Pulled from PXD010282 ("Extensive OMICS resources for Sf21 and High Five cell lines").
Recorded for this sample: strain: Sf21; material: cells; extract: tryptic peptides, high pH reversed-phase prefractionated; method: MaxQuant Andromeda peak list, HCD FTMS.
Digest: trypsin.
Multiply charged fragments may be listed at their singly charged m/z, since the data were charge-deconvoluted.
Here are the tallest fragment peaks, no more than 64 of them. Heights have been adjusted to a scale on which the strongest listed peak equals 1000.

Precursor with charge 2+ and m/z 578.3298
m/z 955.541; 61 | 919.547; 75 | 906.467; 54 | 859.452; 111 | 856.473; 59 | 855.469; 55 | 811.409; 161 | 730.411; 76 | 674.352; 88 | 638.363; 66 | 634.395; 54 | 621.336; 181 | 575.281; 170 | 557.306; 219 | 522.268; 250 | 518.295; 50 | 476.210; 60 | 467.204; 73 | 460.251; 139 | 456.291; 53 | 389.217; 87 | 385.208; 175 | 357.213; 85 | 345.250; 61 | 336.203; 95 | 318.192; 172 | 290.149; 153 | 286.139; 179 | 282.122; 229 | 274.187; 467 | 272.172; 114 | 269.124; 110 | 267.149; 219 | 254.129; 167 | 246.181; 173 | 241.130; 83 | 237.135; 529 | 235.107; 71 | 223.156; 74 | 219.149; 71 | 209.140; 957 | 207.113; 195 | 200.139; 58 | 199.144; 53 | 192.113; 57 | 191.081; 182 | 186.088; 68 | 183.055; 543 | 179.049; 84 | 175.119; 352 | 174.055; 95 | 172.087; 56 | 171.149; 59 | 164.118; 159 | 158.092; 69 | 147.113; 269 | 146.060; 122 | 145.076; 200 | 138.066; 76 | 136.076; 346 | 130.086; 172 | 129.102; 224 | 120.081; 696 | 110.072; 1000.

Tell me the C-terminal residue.
The residue is lysine (K).

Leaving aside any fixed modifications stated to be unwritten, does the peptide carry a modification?
Yes, the peptide carries oxidation to kynurenine on W7.

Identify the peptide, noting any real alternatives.
HVVADVW[+3.9949]VVK
Confidence: fairly confident
Other possibilities: none

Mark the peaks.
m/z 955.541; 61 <n/a> | 919.547; 75 <n/a> | 906.467; 54 <n/a> | 859.452; 111 <n/a> | 856.473; 59 <n/a> | 855.469; 55 <n/a> | 811.409; 161 <b7> | 730.411; 76 <n/a> | 674.352; 88 <n/a> | 638.363; 66 <n/a> | 634.395; 54 <y5> | 621.336; 181 <b6> | 575.281; 170 <n/a> | 557.306; 219 <n/a> | 522.268; 250 <b5> | 518.295; 50 <y4-NH3> | 476.210; 60 <n/a> | 467.204; 73 <n/a> | 460.251; 139 <n/a> | 456.291; 53 <n/a> | 389.217; 87 <int. VW[+3.9949]V> | 385.208; 175 <int. VVAD> | 357.213; 85 <n/a> | 345.250; 61 <y3> | 336.203; 95 <b3> | 318.192; 172 <b3-H2O> | 290.149; 153 <n/a> | 286.139; 179 <int. VAD> | 282.122; 229 <n/a> | 274.187; 467 <n/a> | 272.172; 114 <n/a> | 269.124; 110 <n/a> | 267.149; 219 <n/a> | 254.129; 167 <n/a> | 246.181; 173 <y2> | 241.130; 83 <n/a> | 237.135; 529 <b2> | 235.107; 71 <n/a> | 223.156; 74 <n/a> | 219.149; 71 <n/a> | 209.140; 957 <a2> | 207.113; 195 <n/a> | 200.139; 58 <n/a> | 199.144; 53 <n/a> | 192.113; 57 <n/a> | 191.081; 182 <n/a> | 186.088; 68 <n/a> | 183.055; 543 <n/a> | 179.049; 84 <n/a> | 175.119; 352 <n/a> | 174.055; 95 <n/a> | 172.087; 56 <n/a> | 171.149; 59 <n/a> | 164.118; 159 <n/a> | 158.092; 69 <n/a> | 147.113; 269 <y1> | 146.060; 122 <n/a> | 145.076; 200 <n/a> | 138.066; 76 <n/a> | 136.076; 346 <n/a> | 130.086; 172 <y1-NH3> | 129.102; 224 <y1-H2O> | 120.081; 696 <n/a> | 110.072; 1000 <immonium H>.

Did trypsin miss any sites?
Count: 0.

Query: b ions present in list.
b2, b3, b5, b6 and b7.

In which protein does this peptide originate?
60S ribosomal export protein NMD3 (LOC118268211, A0A9R0EBX0, Spodoptera frugiperda), residues 343 to 352 (not unique: other genes encoding it, 2).

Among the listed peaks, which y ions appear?
y1, y2, y3 and y5.